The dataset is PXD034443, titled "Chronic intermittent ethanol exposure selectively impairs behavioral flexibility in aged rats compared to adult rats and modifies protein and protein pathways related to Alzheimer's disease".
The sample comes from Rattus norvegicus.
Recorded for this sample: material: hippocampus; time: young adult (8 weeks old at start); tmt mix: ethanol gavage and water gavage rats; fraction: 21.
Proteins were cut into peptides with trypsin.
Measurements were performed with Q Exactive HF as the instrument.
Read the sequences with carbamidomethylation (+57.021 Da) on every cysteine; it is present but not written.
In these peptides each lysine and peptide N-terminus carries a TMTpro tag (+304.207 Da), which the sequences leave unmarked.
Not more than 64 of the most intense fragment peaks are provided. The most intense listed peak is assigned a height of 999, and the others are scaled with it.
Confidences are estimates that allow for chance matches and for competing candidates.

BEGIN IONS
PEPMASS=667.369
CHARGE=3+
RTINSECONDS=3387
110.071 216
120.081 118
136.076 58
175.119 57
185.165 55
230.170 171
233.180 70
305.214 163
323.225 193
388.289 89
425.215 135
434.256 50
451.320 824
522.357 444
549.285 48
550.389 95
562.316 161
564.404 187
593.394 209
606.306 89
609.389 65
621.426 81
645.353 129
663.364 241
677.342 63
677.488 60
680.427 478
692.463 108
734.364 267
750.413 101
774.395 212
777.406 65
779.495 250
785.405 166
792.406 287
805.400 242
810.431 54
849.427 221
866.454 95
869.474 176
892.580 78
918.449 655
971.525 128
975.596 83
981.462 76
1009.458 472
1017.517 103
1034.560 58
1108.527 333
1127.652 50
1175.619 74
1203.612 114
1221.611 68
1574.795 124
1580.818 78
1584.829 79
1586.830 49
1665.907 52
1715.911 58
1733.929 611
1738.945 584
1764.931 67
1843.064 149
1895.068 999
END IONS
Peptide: GAETEGCVIVSAAK, 99%
Modified residues: only the fixed ones; Formula: C73[13C]14H148N18[15N]4O28S; Monoisotopic mass: 1999.0905 Da; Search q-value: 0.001; Measured neutral mass: 1999.085 Da
Peak labels: whole tag at 305.214 | y1 at 451.320 | y2 at 522.357 | b3 at 562.316 | y3 at 593.394 | b4-H2O at 645.353 | b4 at 663.364 | y4 at 680.427 | b5-H2O at 774.395 | y5 at 779.495 | b5 at 792.406 | b6 at 849.427 | y6 at 892.580 | a7 at 981.462 | b7 at 1009.458 | b8 at 1108.527 | b9 at 1221.611